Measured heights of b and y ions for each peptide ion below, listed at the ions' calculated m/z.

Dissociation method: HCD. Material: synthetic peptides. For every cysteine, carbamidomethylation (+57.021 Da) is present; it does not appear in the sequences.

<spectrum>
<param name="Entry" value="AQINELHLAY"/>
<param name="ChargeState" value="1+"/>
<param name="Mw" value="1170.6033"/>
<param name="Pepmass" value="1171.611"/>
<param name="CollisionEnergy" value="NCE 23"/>
<mz>919.500 990.537 806.416 503.261 616.345 669.357 972.515 859.431 556.273 745.388</mz>
<abundance>100 84 42 25 7 5 5 4 3 3</abundance>
<ann>"b8" "b9" "b7" "y4" "y5" "b6" "y8" "y7" "b5" "y6"</ann>
</spectrum>

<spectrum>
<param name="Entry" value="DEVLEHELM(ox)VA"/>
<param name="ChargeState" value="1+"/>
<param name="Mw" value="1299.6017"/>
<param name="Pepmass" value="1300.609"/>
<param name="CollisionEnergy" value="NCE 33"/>
<mz>852.373 723.331 965.457 344.145 1112.493 715.344 586.272 457.229 245.077 1211.561 844.387 449.243 957.471 1056.539 336.159</mz>
<abundance>100 53 52 28 27 21 19 16 15 10 4 2 2 2 1</abundance>
<ann>"b7" "b6" "b8" "b3" "b9" "y6" "b5" "b4" "b2" "b10" "y7" "y4" "y8" "y9" "y3"</ann>
</spectrum>

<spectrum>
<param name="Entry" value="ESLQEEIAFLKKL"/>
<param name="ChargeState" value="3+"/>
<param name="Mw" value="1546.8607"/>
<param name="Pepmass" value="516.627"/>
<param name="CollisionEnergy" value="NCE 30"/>
<mz>545.829 609.858 719.481 648.444 666.400 260.197 481.308 388.292 360.244 501.376 416.786 709.916 832.565 217.082 132.102 324.726 961.608 1090.651</mz>
<abundance>100 72 46 33 33 30 26 22 20 20 15 15 13 11 9 9 9 9</abundance>
<ann>"y9²⁺" "y10²⁺" "y6" "y5" "y11²⁺" "y2" "y8²⁺" "y3" "y6²⁺" "y4" "y7²⁺" "y12²⁺" "y7" "b2" "y1" "y5²⁺" "y8" "y9"</ann>
</spectrum>

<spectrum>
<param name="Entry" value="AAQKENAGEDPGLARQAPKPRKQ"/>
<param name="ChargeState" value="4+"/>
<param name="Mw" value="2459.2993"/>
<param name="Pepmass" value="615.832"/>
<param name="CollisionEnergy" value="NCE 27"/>
<mz>482.960 723.936 1014.449 521.302 675.410 730.729 781.450 507.728 583.324 688.031 773.416 143.081 528.325 713.358 874.482 271.140 590.357 642.321 645.017 753.473 770.379 845.971 899.422 377.240 564.316 646.899 797.095 854.424</mz>
<abundance>100 39 16 8 8 8 7 5 5 5 5 4 4 4 4 2 2 2 2 2 2 2 2 1 1 1 1 1</abundance>
<ann>"y13³⁺" "y13²⁺" "b10" "y14³⁺" "y12²⁺" "y20³⁺" "y14²⁺" "b10²⁺" "y16³⁺" "y19³⁺" "y21³⁺" "b2" "y4" "b7" "y16²⁺" "b3" "y10²⁺" "b6" "y18³⁺" "y6" "b8" "y15²⁺" "b9" "y6²⁺" "y15³⁺" "y11²⁺" "y22³⁺" "b17²⁺"</ann>
</spectrum>

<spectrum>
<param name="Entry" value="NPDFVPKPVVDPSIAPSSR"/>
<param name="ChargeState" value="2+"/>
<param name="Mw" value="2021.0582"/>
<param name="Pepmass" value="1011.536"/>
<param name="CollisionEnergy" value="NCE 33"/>
<mz>814.442 1449.806 474.198 1224.658 573.267 725.407 212.103 612.833 1208.631 327.130 929.469 517.273 848.475 1028.537 446.236 905.989 676.880 774.941 954.515 1352.753 1548.874 175.119 994.536 1127.605</mz>
<abundance>100 49 38 31 19 15 13 11 10 7 6 5 5 5 4 4 3 3 3 3 3 2 2 1</abundance>
<ann>"y8" "y14" "b4" "y12" "b5" "y14²⁺" "b2" "y12²⁺" "b11" "b3" "y9" "y5" "y16²⁺" "y10" "y4" "y17²⁺" "y13²⁺" "y15²⁺" "y18²⁺" "y13" "y15" "y1" "b9" "y11"</ann>
</spectrum>

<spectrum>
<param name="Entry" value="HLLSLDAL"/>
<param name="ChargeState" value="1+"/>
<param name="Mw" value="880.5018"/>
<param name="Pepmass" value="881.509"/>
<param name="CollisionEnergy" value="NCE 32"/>
<mz>251.150 679.377 364.234 451.266 750.414 564.350 631.366 318.166 431.250 132.102 744.450</mz>
<abundance>100 36 35 23 18 12 5 3 3 1 1</abundance>
<ann>"b2" "b6" "b3" "b4" "b7" "b5" "y6" "y3" "y4" "y1" "y7"</ann>
</spectrum>

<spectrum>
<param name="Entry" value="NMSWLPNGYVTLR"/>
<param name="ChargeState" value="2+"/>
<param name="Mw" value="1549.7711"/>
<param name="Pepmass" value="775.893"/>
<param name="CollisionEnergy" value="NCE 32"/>
<mz>919.500 246.091 1032.584 1305.695 1218.663 333.123 460.253 175.119 632.286 822.447 389.251 488.319 519.202 708.404</mz>
<abundance>100 22 19 13 12 8 4 3 3 3 2 2 2 2</abundance>
<ann>"y8" "b2" "y9" "y11" "y10" "b3" "y8²⁺" "y1" "b5" "y7" "y3" "y4" "b4" "y6"</ann>
</spectrum>